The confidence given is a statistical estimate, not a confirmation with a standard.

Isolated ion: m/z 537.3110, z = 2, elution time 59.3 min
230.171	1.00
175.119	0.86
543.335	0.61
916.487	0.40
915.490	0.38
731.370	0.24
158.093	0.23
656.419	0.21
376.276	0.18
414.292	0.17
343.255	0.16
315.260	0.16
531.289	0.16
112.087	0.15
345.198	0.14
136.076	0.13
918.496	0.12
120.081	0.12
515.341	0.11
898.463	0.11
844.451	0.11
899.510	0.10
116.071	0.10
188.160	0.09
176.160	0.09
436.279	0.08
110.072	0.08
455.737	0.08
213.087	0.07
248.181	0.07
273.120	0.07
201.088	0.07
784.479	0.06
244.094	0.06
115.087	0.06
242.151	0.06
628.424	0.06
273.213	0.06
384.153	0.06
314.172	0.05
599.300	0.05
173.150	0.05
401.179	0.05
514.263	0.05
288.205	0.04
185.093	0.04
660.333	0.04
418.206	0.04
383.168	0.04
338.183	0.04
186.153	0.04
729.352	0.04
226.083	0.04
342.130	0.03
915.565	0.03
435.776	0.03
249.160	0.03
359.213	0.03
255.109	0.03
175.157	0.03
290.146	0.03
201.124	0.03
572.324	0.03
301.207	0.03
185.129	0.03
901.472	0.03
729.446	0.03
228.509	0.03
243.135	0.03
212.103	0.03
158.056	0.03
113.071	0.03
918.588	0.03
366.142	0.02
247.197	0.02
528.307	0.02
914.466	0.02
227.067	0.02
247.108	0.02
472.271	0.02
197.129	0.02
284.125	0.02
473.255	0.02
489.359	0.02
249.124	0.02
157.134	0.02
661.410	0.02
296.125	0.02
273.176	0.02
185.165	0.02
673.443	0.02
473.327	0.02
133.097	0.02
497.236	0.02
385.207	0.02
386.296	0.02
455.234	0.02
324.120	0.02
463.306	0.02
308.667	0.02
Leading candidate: [+229.1629]-IAEIQDR
Estimated probability: 0.99
Lower-ranked matches: none
Mods: a TMT 6/10/11-plex tag on the N-terminus
Chemical formula: C43[13C]4H81N12[15N]O15
Calculated monoisotopic mass: 1072.6080 Da
Precursor error: -0.5 ppm
Explained intensity: 53%
Bonds covered: 6 of 6
Observed mass: 1072.607 Da
What each peak is:
ion	m/z
Imm-R-NH3	112.087
y_1-NH3	158.093
y_1	175.119
whole tag	230.171
y_2-NH3	273.120
y_2	290.146
internal AEI	314.172
a_1	315.260
b_1	343.255
a_2	386.296
y_3-NH3	401.179
b_2	414.292
y_3	418.206
y_4-NH3	514.263
a_3	515.341
prec-H2O++	528.307
y_4	531.289
b_3	543.335
a_4	628.424
b_4	656.419
y_5	660.333
y_6	731.370
b_5	784.479
b_6	899.510

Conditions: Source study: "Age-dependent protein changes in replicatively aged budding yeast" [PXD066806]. Origin (species): Saccharomyces cerevisiae. Digestion of the proteins employed trypsin. Data were collected on Q Exactive.